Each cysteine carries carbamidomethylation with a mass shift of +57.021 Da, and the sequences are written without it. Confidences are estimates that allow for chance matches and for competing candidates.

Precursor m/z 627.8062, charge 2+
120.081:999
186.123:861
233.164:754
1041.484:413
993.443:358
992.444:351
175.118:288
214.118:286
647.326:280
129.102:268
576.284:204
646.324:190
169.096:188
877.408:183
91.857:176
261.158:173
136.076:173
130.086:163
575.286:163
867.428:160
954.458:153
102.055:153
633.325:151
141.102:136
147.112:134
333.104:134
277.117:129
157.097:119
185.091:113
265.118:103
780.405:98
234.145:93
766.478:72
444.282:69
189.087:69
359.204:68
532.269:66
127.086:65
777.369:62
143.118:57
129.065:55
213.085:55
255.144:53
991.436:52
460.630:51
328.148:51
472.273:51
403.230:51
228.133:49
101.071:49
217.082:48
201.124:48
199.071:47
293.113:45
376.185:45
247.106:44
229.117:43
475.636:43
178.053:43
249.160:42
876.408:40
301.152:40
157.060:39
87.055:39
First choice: NVSSSFTQTQR
Probability: 99%
Modifications: none
Precursor mass error: -1.7 ppm
Matched intensity: 36%
Bonds covered: 6 of 10
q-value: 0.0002
Protein match: Mediator of replication checkpoint protein 1 (MRC1, P25588)
Residues: 117-127
Organism: Saccharomyces cerevisiae
Measured neutral mass: 1253.598 Da
Order not shown by the fragments: N1-V2, T7-Q10
Marked peaks: 175.118 y1, 633.325 y5, 780.405 y6, 867.428 y7, 954.458 y8, 1041.484 y9, 214.118 b2, 301.152 b3, 87.055 a1, 186.123 a2, 101.071 Q immonium, 120.081 F immonium

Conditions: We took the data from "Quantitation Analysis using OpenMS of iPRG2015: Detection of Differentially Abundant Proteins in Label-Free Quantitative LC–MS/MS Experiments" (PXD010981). Sample from Saccharomyces cerevisiae. The sample: strain: S288c (ATCC 204508); material: tryptic digest of whole cells with spiked-in protein digests; spike-in mixture: sample 1. The digesting enzyme was trypsin. How were the spectra acquired? On Q Exactive, using HCD.